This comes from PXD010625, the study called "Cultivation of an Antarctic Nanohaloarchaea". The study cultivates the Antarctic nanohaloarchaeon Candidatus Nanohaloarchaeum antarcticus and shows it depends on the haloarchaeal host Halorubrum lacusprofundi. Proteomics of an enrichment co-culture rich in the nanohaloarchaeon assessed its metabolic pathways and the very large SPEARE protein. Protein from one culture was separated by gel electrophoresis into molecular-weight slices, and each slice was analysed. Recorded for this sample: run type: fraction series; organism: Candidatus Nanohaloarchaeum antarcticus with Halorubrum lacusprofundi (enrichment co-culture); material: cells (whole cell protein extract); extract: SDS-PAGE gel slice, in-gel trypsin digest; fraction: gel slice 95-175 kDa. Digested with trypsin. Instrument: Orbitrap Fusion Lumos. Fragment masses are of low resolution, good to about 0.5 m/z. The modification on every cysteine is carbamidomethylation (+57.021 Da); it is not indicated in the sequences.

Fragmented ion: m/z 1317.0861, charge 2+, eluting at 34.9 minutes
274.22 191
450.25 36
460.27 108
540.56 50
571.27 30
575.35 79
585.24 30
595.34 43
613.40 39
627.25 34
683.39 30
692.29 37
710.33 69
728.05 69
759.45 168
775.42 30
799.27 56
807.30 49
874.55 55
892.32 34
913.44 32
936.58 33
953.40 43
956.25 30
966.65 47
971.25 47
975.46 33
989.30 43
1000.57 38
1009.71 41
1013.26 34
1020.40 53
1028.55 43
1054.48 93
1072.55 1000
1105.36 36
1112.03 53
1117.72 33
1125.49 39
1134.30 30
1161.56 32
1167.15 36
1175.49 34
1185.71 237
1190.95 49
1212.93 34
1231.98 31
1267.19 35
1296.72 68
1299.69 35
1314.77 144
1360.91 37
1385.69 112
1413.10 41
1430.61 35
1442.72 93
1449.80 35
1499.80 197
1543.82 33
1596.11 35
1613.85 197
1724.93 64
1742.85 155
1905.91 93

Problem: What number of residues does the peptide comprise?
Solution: 25 residues long.

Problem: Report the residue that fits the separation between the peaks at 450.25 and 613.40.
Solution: That is a gap of 163.15, so it matches tyrosine (Y) (residue mass 163.06).

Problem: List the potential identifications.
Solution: TGSGFYDYENGGAEIPTDAIDADVR
Posterior probability: 0.99

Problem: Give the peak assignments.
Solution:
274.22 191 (y2)
450.25 36 (b5)
460.27 108 (y4)
540.56 50 (n/a)
571.27 30 (n/a)
575.35 79 (y5)
585.24 30 (a6)
595.34 43 (b6-H2O)
613.40 39 (b6)
627.25 34 (n/a)
683.39 30 (n/a)
692.29 37 (n/a)
710.33 69 (b7-H2O)
728.05 69 (n/a)
759.45 168 (y7)
775.42 30 (n/a)
799.27 56 (n/a)
807.30 49 (n/a)
874.55 55 (y8)
892.32 34 (n/a)
913.44 32 (n/a)
936.58 33 (n/a)
953.40 43 (y18++)
956.25 30 (n/a)
966.65 47 (n/a)
971.25 47 (n/a)
975.46 33 (y9)
989.30 43 (n/a)
1000.57 38 (n/a)
1009.71 41 (n/a)
1013.26 34 (n/a)
1020.40 53 (b9)
1028.55 43 (n/a)
1054.48 93 (y10-H2O)
1072.55 1000 (y10)
1105.36 36 (n/a)
1112.03 53 (n/a)
1117.72 33 (n/a)
1125.49 39 (n/a)
1134.30 30 (n/a)
1161.56 32 (n/a)
1167.15 36 (n/a)
1175.49 34 (n/a)
1185.71 237 (y11)
1190.95 49 (n/a)
1212.93 34 (n/a)
1231.98 31 (n/a)
1267.19 35 (n/a)
1296.72 68 (y12-H2O)
1299.69 35 (n/a)
1314.77 144 (y12)
1360.91 37 (n/a)
1385.69 112 (y13)
1413.10 41 (n/a)
1430.61 35 (b14-H2O)
1442.72 93 (y14)
1449.80 35 (n/a)
1499.80 197 (y15)
1543.82 33 (n/a)
1596.11 35 (n/a)
1613.85 197 (y16)
1724.93 64 (y17-H2O)
1742.85 155 (y17)
1905.91 93 (y18)

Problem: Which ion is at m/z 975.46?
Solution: Assignment for m/z 975.46: y9, i.e. the last 9 residues (TDAIDADVR), charge 1+.